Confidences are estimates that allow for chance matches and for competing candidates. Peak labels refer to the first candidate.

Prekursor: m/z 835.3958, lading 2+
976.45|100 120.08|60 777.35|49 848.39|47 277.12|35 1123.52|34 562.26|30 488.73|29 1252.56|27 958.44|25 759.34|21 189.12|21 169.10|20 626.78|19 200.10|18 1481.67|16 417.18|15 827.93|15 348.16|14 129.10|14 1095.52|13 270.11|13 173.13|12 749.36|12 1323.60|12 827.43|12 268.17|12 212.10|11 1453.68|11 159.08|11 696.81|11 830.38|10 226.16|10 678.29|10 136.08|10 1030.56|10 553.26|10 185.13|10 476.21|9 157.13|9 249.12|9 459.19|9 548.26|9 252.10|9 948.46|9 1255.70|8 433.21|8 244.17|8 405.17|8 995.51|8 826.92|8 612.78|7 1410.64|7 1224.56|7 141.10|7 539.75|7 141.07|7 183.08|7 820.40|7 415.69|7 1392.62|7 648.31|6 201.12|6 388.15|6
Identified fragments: y2 +LG (189.12) | b6 (678.29) | b7 +V (777.35) | b8 +A (848.39) | b9 +Q (976.45) | b9++ (488.73) | b10 +F (1123.52) | b10++ (562.26) | b11 +E (1252.56) | b11++ (626.78) | b12 +A (1323.60) | b13 +S (1410.64) | b14 +A (1481.67) | b7-H2O (759.34) | b8-H2O (830.38) | b8-H2O++ (415.69) | b9-H2O (958.44) | b10-H2O++ (553.26) | b13-H2O (1392.62) | b13-H2O++ (696.81) | a2 (159.08) | a7 (749.36) | a8 (820.40) | a9 (948.46) | a10 (1095.52) | a11 (1224.56) | a14 (1453.68) | internal AL-CO (157.13) | internal AL (185.13) | internal AQ (200.10) | internal FE-CO (249.12) | internal FE (277.12) | internal FEA (348.16) | internal QFE (405.17) | internal AQFE (476.21) | imm F (120.08) | imm Y (136.08)
Leading candidate: EGGRDYVAQFEASALG, probability 0.99
Mods: none
Monoisotopic mass: 1668.7744 Da
Mass error: +1.6 ppm
Cleavages seen: 9 of 15
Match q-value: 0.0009
Measured neutral mass: 1668.777 Da
Termini: one end was not made by the enzyme
Order taken from the database: E1-Y6, L15-G16

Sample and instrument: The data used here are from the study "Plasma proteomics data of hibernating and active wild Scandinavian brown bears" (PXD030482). The specimen is from Ursus arctos arctos. Cleavage enzyme: trypsin. Instrument: Q Exactive HF, HCD.